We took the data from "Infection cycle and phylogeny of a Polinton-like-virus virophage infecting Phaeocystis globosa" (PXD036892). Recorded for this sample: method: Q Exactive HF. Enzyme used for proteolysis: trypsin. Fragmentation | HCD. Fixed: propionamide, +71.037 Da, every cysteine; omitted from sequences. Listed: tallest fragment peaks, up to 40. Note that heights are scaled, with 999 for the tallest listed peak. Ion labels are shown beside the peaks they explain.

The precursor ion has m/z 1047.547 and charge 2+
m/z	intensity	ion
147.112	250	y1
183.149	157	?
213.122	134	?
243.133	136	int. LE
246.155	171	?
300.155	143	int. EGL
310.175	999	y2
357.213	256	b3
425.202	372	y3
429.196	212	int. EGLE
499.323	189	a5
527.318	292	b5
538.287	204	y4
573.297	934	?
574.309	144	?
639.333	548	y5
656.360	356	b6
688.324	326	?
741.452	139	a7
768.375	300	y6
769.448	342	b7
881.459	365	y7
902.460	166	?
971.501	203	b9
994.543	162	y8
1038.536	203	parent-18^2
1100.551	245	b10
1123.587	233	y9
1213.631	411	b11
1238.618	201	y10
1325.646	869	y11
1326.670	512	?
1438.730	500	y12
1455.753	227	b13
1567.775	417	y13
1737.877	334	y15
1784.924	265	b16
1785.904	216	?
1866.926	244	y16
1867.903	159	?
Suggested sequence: KVEGLEISDEILETLDYK
Confidence: very high, 99%
Competing matches: none found
Modifications: none
Formula: C93H152N20O34
Explained intensity: 77%
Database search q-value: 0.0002
Precursor neutral mass: 2093.079 Da
Stretches of unproven order: K1-V2, G4-L5